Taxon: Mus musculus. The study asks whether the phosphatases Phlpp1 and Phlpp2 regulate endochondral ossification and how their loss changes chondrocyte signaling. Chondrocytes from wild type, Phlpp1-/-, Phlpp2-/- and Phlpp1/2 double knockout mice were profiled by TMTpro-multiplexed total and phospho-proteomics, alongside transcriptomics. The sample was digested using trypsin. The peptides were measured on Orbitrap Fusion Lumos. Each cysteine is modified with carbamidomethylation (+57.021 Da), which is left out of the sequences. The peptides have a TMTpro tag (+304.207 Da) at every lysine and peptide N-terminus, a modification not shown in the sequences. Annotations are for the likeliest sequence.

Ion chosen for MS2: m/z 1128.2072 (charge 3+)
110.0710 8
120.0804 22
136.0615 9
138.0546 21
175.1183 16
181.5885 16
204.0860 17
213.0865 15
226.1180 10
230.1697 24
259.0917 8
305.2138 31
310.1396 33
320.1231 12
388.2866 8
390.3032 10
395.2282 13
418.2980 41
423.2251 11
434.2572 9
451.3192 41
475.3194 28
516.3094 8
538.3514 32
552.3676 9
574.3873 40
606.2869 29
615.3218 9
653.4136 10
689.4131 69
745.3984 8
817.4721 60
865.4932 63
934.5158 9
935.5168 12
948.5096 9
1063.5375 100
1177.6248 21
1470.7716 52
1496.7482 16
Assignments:
451.3192  y1
538.3514  y2
865.4932  y5
418.2980  b1
475.3194  b2
574.3873  b3
689.4131  b4
817.4721  b5
948.5096  b6
1063.5375  b7
934.5158  y6-H3PO4
1470.7716  y11-H3PO4
390.3032  a1
213.0865  internal PD
310.1396  internal PPD
320.1231  internal FGD
423.2251  internal PPDL
120.0804  immonium F
305.2138  intact tag
Putative IDs:
1. LGVDQMDLFGDMSTPPDLNS[+79.9663]PTESK (0.98)
PTMs: phosphorylation on S20
Error: -0.3 ppm
Explained intensity: 70%
Backbone bonds with an ion: 10 of 24
Protein match: Disabled homolog 2 (Dab2, P98078)
Protein's organism: Mus musculus
Precursor neutral mass: 3381.600 Da